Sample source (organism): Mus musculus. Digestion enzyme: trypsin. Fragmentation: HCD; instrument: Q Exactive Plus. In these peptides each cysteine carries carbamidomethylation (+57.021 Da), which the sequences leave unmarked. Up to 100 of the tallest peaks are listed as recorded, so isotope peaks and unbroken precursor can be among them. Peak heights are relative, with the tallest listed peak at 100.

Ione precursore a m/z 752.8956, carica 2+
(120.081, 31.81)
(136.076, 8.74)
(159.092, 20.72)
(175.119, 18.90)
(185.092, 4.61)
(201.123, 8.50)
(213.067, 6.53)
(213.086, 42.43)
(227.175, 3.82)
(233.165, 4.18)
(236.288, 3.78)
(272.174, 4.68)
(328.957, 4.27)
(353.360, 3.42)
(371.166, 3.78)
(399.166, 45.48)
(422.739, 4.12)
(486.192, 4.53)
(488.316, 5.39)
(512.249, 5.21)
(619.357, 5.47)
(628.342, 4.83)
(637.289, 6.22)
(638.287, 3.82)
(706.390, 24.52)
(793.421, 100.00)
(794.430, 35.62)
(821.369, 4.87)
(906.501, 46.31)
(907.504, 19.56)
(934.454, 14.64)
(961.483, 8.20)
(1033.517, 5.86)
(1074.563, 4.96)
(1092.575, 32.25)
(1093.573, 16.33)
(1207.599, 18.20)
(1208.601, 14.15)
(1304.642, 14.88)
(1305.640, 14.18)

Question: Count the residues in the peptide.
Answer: Peptide length = 13 residues.

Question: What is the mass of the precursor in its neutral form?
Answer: Evaluating 2 × (m/z − 1.00728) gives 1503.777 Da.

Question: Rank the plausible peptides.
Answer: ISPDWISSMSIIR
Est. probability: 99%

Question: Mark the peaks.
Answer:
m/z 159.092: W immonium
m/z 175.119: y1
m/z 185.092: internal-SP
m/z 201.123: b2
m/z 213.086: internal-PD
m/z 227.175: internal-II
m/z 399.166: internal-PDW
m/z 488.316: y4
m/z 512.249: internal-PDWI
m/z 619.357: y5
m/z 706.390: y6
m/z 793.421: y7
m/z 794.430: y7 isotope
m/z 906.501: y8
m/z 907.504: y8 isotope
m/z 1074.563: y9-H2O
m/z 1092.575: y9
m/z 1093.573: y9 isotope
m/z 1207.599: y10
m/z 1208.601: y10 isotope
m/z 1304.642: y11
m/z 1305.640: y11 isotope